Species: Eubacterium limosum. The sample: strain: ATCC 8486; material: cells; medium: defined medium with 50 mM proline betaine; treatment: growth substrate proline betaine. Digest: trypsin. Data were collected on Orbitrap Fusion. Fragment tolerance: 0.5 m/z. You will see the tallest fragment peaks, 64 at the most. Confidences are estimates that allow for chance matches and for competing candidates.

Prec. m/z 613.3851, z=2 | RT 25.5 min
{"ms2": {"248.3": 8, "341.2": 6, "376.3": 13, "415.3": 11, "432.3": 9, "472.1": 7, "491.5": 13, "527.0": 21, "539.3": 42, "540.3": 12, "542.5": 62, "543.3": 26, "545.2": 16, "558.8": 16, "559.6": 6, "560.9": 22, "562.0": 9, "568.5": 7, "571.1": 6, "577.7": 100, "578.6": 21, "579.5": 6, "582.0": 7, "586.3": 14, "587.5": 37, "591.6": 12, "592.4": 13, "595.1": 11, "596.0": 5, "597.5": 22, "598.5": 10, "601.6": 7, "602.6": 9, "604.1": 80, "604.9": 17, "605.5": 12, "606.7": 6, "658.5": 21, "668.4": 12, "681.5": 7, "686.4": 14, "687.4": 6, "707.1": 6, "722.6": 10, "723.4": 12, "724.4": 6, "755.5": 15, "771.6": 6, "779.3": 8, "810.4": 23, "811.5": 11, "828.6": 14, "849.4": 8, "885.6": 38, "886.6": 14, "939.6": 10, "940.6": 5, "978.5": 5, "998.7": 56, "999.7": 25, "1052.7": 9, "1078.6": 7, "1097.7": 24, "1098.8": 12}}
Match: KVLGGLLIQER
Reliability: 0.99
PTMs: none; Molecular formula: C55H100N16O15; Precursor mass error: +0.2 ppm; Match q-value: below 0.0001
Interpreted peaks: b3 (341.2); y3 (432.3); y4 (545.2); b6 (568.5); parent-H2O^2 (604.1); y5 (658.5); b7 (681.5); y6 (771.6); y7 (828.6); y8 (885.6); y8 M+1 (886.6); y9 (998.7); y9 M+1 (999.7); y10 (1097.7); y10 M+1 (1098.8)